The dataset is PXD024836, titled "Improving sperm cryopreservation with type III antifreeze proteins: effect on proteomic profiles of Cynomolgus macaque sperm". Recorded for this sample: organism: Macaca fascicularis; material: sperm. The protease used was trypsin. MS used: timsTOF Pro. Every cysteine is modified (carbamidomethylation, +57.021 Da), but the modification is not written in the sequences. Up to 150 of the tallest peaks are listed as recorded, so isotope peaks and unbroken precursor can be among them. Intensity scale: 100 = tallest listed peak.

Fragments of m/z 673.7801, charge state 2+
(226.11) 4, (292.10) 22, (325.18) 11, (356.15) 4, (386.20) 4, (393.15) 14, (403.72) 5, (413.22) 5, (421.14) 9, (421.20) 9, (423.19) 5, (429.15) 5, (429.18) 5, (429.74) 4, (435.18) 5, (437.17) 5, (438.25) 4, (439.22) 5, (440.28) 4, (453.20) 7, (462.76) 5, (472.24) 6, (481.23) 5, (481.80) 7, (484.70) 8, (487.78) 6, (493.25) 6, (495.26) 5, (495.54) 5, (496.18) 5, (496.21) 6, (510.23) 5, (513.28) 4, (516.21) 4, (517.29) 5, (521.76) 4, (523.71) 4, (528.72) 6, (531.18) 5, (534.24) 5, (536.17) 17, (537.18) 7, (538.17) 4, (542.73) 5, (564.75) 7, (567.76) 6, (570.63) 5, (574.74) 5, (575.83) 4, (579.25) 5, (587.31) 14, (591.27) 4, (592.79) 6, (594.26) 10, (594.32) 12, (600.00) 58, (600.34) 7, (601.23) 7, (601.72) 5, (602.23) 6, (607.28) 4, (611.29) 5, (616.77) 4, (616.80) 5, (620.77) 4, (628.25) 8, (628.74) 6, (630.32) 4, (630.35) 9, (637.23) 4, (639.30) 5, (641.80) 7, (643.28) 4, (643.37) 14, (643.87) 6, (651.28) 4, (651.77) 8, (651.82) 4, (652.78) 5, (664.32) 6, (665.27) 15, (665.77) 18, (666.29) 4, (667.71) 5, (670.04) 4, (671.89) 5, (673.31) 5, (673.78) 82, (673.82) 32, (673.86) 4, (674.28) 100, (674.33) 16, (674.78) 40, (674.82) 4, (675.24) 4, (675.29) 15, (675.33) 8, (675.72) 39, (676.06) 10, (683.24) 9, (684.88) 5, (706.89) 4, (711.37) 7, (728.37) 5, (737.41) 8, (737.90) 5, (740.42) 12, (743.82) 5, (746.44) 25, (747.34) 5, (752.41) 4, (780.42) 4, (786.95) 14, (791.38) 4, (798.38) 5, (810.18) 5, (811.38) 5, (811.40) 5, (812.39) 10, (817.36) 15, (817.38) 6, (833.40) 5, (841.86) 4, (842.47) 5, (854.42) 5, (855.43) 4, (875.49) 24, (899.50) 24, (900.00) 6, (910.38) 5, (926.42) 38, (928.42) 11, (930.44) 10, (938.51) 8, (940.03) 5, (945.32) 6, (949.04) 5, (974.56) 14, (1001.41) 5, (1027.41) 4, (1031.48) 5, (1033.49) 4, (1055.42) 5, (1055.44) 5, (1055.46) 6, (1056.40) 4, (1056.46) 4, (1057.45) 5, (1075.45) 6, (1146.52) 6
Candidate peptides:
1) GN[Ammonia-loss]HEDFMMNLR (prob. 40%)
Measured neutral mass: 1345.546 Da
Matched peaks: 292.10 = b3+; 393.15 = a4+; 421.14 = b4+; 536.17 = b5+; 664.32 = y5+; 665.27 = parent-NH3++; 665.77 = parent-NH3++ 13C; 673.78 = parent++; 674.28 = parent++ 13C; 674.78 = parent++ 13C2; 675.29 = parent++ 13C3; 683.24 = b6+; 811.40 = y6+; 926.42 = y7+; 945.32 = b8+; 1055.46 = y8+; 1056.46 = y8+ 13C